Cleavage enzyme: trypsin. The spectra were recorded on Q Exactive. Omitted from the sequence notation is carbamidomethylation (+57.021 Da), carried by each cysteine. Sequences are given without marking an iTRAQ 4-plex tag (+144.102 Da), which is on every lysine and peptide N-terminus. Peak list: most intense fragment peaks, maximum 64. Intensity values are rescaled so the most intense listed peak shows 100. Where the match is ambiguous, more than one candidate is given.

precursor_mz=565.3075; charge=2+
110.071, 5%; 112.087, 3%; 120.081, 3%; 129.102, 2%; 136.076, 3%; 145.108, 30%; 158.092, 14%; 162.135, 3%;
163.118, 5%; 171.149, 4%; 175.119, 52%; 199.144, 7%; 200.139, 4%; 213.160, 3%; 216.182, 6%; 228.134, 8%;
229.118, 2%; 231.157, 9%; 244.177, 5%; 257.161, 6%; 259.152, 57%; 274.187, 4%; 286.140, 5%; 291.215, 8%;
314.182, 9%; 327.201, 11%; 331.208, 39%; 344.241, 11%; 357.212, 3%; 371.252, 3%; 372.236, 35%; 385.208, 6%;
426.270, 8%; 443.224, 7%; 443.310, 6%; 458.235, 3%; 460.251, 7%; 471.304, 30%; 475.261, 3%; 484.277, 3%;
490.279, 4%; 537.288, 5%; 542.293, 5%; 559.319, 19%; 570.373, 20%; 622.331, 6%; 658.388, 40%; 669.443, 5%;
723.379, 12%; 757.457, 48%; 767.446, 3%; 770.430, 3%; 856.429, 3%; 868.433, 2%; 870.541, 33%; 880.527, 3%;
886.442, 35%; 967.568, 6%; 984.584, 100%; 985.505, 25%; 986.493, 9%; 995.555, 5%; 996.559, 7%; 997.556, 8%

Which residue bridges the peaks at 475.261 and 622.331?
The step is 147.070; phenylalanine (F) has residue mass 147.068 and matches it.

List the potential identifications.
VYTFNSVR
Estimated probability: 0.99

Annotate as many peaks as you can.
175.119,y1
274.187,y2
475.261,y4
622.331,y5
723.379,y6
886.442,y7
244.177,b1
856.429,b6
158.092,y1-NH3
257.161,y2-NH3
458.235,y4-NH3
868.433,y7-H2O
490.279,b3-H2O
216.182,a1
112.087,immonium R-NH3
120.081,immonium F
136.076,immonium Y
145.108,cleaved tag

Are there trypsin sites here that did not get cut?
No, none.

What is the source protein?
Plasma membrane calcium-transporting ATPase 2 (Atp2b2, Q9R0K7), residues 554 to 561 (not unique: other genes encoding it, 3).

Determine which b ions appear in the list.
b1 and b6.